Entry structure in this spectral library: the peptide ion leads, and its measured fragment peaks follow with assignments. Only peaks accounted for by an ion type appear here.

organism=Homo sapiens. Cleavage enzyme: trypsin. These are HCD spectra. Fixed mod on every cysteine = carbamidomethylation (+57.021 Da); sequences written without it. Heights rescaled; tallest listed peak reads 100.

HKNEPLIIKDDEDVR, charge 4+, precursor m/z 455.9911
BEGIN PEAKS
110.07[10] imm. H
175.12[8] y1
183.15[11] int(PL-CO)
199.18[16] int(LI-CO)
211.14[11] int(PL)
227.17[8] int(LI)
242.18[4] int(IK)
246.12[14] b4-H2O++
246.62[6] b4-NH3++
255.13[15] b4++
266.16[8] b2
274.19[100] y2
295.14[4] b5-NH3++
303.65[38] b5++
324.23[8] int(PLI)
351.19[5] b6-H2O++
351.68[6] b6-NH3++
360.19[69] b6++
380.20[4] b3
389.21[11] y3
396.89[6] b10+++
416.74[17] b7++
435.24[5] b11+++
438.24[38] y11+++
438.70[28] y7++
451.49[26] parent-H2O++++
451.74[52] parent-NH3++++
451.99[30] parent-NH3++++ 13C
473.28[5] b8++
491.23[4] b4-H2O
495.25[52] y8++
509.24[28] b4
516.59[16] b13+++
516.93[26] b13+++ 13C
518.26[13] y4
551.79[82] y9++
608.33[29] y10++
633.28[13] y5
656.86[29] y11++
657.36[30] y11++ 13C
719.38[9] b6
748.31[33] y6
876.41[25] y7
989.49[8] y8
END PEAKS
Match probability: 99%

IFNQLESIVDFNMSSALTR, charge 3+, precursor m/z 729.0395
BEGIN PEAKS
120.08[76] imm. F
173.13[26] int(SI-CO)
175.12[12] y1
201.12[15] int(SI)
215.14[9] int(LT)
233.17[25] a2
235.11[12] int(DF-CO)
243.11[7] int(NQ)
243.13[9] int(LE)
261.16[7] b2
262.12[11] int(FN)
263.10[8] int(DF)
276.17[6] y2
377.15[9] int(DFN)
389.25[6] y3
460.29[9] y4
503.26[11] b4
547.32[57] y5
634.36[100] y6
765.40[66] y7
814.42[15] b7-H2O
815.40[25] b7-NH3
879.44[63] y8
1026.50[33] y9
1124.50[9] y10-NH3
1141.55[44] y10
1240.61[12] y11
END PEAKS
Match probability: 99%